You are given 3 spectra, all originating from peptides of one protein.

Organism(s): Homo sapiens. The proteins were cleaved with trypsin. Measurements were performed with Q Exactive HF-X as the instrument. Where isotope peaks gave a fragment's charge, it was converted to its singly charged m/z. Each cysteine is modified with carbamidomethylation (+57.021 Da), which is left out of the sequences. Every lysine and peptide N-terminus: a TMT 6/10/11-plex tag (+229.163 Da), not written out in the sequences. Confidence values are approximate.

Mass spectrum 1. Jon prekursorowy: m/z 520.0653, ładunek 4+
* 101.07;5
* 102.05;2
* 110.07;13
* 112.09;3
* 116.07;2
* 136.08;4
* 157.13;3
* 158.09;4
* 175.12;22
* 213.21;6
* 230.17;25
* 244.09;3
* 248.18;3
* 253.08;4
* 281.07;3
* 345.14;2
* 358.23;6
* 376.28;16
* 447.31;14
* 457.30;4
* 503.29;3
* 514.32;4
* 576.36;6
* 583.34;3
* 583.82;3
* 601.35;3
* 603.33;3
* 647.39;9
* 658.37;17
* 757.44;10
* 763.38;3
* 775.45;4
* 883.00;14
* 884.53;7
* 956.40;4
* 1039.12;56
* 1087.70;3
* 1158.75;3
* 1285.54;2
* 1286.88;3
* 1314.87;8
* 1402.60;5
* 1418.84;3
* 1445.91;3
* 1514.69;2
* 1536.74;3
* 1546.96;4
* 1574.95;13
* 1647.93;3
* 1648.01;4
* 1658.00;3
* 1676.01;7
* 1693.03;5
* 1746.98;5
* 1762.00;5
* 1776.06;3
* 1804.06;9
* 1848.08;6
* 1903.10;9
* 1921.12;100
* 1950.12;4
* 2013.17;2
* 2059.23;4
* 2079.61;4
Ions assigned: precursor++ 1039.12; cleaved tag 230.17; y1 175.12; b7 1574.95; b9 1804.06; b5 1314.87; b8 1676.01; Q immonium 101.07; y1-NH3 158.09; a8 1648.01; a7 1546.96; b6 1445.91; y4 503.29; b8-H2O 1658.00; y6 763.38; a5 1286.88; R-NH3 immonium 112.09; a9 1776.06; E immonium 102.05
Candidates: {"LKKQEMETQVR": 0.99}

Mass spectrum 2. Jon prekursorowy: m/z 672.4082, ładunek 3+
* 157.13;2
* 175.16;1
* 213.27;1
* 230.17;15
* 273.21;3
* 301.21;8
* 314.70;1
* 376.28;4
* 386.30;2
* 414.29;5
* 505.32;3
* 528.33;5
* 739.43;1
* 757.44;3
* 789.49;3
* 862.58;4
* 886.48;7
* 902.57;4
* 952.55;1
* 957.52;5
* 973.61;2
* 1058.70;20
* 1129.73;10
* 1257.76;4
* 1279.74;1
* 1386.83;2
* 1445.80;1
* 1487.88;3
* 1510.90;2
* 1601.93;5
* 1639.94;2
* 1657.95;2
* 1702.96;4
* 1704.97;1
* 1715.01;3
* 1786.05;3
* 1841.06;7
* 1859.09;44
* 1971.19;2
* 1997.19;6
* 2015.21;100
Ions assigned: precursor 2015.21; y5 1058.70; cleaved tag 230.17; y6 1129.73; b1 301.21; b6 886.48; b2 414.29; b3 528.33; b7 957.52; y10 1601.93; y1 376.28; y3 862.58; y11 1715.01; y2 505.32; b5 757.44; a1 273.21; y9 1487.88; b10 1510.90; y8 1386.83; b11 1639.94; a2 386.30; b5-H2O 739.43
Candidates: {"AINTQEAPVKEK": 0.99}

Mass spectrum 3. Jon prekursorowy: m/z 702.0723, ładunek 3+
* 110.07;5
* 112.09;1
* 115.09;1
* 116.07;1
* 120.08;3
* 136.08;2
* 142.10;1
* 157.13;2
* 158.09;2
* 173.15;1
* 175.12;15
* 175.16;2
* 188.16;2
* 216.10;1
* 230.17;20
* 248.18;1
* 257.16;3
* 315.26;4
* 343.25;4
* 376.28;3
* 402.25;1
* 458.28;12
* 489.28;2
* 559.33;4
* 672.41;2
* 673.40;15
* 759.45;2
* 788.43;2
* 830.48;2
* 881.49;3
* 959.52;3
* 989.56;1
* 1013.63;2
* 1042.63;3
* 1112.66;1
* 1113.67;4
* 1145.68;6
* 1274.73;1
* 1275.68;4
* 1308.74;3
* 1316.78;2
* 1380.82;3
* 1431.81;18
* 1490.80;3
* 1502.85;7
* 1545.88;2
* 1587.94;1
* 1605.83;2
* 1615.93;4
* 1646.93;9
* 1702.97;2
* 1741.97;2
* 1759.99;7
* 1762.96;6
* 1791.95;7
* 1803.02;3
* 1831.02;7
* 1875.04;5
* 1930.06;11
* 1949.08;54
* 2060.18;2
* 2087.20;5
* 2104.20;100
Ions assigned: precursor 2104.20; cleaved tag 230.17; b9 1431.81; y1 175.12; y7 673.40; b2 458.28; y14 1646.93; b10 1502.85; b14 1831.02; b13 1759.99; y9 1145.68; b1 343.25; b3 559.33; a1 315.26; b11 1615.93; b7 959.52; a14 1803.02; y2-NH3 257.16; y1-NH3 158.09; b5 759.45; b8 1316.78; b4 672.41; y8 788.43; y13 1545.88; b12 1702.97; y5 489.28; b13-H2O 1741.97; b6 830.48; R-NH3 immonium 112.09; y4 402.25; a11 1587.94; int. SGA 216.10; y10 1274.73
Candidates: {"LDTLSAEKDALSGAVR": 0.99}

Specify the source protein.
Huntingtin-interacting protein 1-related protein (HIP1R, O75146).

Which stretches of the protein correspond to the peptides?
AINTQEAPVKEK (38-49), LDTLSAEKDALSGAVR (549-564), LKKQEMETQVR (976-986).

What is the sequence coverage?
Coverage = 39/1068 residues = 4%.